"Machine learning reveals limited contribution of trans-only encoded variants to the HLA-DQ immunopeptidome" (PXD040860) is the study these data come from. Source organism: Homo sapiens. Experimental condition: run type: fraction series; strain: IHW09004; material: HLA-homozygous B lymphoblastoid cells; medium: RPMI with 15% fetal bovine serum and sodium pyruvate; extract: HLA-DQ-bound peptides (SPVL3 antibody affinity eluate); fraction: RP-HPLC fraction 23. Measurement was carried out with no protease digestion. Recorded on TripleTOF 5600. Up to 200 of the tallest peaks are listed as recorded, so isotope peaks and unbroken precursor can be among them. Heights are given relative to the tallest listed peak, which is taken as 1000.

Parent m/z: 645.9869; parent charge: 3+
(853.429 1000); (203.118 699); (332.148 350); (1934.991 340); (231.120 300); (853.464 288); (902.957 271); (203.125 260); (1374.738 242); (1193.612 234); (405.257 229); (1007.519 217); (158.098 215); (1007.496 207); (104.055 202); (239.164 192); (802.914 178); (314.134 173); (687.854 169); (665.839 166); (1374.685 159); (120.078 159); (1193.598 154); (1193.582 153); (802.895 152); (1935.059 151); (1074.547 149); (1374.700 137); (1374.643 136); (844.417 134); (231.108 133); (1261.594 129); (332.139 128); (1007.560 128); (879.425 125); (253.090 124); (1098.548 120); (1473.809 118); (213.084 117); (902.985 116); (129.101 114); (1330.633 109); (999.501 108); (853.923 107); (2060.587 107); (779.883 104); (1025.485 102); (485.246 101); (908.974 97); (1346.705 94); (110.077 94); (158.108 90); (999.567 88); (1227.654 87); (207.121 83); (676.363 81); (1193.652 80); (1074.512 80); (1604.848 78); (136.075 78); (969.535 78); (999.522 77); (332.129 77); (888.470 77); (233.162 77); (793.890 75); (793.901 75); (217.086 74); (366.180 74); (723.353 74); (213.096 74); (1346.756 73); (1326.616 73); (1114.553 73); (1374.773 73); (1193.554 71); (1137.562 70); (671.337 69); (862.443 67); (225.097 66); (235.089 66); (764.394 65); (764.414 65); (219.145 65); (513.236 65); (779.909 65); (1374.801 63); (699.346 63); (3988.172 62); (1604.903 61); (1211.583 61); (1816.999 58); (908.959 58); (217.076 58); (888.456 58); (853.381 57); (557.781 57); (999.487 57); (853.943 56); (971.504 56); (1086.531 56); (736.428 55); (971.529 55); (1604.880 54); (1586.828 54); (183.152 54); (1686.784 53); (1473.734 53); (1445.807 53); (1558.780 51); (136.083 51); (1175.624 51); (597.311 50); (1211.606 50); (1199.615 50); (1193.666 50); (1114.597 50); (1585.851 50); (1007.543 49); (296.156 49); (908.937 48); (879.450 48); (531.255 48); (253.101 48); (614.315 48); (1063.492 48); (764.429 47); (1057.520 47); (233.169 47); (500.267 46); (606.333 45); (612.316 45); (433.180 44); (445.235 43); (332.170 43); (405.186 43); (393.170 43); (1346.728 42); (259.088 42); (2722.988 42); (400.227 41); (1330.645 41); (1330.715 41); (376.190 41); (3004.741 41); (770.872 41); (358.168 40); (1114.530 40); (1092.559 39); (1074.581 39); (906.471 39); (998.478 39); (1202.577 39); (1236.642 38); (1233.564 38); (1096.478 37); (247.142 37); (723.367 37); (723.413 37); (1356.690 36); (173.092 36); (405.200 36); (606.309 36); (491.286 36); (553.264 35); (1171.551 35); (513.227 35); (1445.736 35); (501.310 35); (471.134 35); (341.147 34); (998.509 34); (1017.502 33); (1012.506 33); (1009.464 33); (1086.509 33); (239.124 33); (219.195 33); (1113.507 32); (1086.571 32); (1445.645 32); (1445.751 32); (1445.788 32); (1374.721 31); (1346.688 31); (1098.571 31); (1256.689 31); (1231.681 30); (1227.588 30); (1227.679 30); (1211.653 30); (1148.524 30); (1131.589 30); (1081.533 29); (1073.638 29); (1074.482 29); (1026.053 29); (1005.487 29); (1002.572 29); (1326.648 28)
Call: MVFLDHWKDRYLPDT
Match confidence: 0.99
Modifications: none; Formula: C90H130N22O24S; Monoisotopic mass: 1934.9349 Da; Error: +2.0 ppm; Intensity explained: 33%; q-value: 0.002; Source protein: Catechol O-methyltransferase (COMT, P21964); Protein's organism: Homo sapiens
Ions assigned: 853.429 y13 2+; 203.118 a2; 332.148 y3; 231.120 b2; 902.957 y14 2+; 1007.519 y8; 104.055 immonium M; 802.914 b12 2+; 314.134 y3-H2O; 665.839 y10 2+; 120.078 immonium F; 1193.598 y9; 844.417 y13-H2O 2+; 879.425 y7; 1330.633 y10; 853.923 y13 2+ 13C; 779.883 y12 2+; 1604.848 b12; 136.075 immonium Y; 793.901 b12-H2O 2+; 217.086 y2-H2O; 366.180 int LDH; 723.353 y11 2+; 235.089 y2; 764.394 y6; 908.959 b14 2+; 853.943 y13 2+ 13C; 1586.828 b12-H2O; 1473.734 b11-H2O; 1558.780 y12; 1175.624 y9-H2O; 597.311 y9 2+; 1057.520 b8; 445.235 y4; 400.227 int KDR; 376.190 int FLD; 770.872 y12-H2O 2+; 606.309 b5; 491.286 b4; 1445.645 y11